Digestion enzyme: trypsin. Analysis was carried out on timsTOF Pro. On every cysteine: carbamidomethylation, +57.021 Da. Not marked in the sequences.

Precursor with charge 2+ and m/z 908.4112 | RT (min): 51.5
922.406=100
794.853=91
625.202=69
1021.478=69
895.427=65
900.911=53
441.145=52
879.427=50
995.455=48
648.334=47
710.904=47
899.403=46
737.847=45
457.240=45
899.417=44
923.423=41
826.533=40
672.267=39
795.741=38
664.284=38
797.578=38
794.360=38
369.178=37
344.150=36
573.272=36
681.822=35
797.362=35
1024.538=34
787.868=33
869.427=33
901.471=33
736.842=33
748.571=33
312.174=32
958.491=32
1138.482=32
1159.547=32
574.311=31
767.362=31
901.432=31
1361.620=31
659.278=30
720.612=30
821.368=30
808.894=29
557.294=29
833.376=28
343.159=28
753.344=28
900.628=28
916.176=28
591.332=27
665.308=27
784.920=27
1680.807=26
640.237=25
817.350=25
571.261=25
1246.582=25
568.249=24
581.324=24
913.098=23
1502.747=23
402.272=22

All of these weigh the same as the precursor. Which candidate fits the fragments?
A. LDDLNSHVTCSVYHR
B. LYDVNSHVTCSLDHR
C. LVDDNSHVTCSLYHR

(A)

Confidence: almost certain
Peak labels: {"312.174": "y2", "344.150": "b3", "557.294": "y4-NH3", "571.261": "b5", "574.311": "y4", "736.842": "y12++", "794.360": "y13++", "821.368": "y6", "899.417": "parent-H2O++", "922.406": "y7", "995.455": "b9", "1021.478": "y8", "1138.482": "b10-NH3"}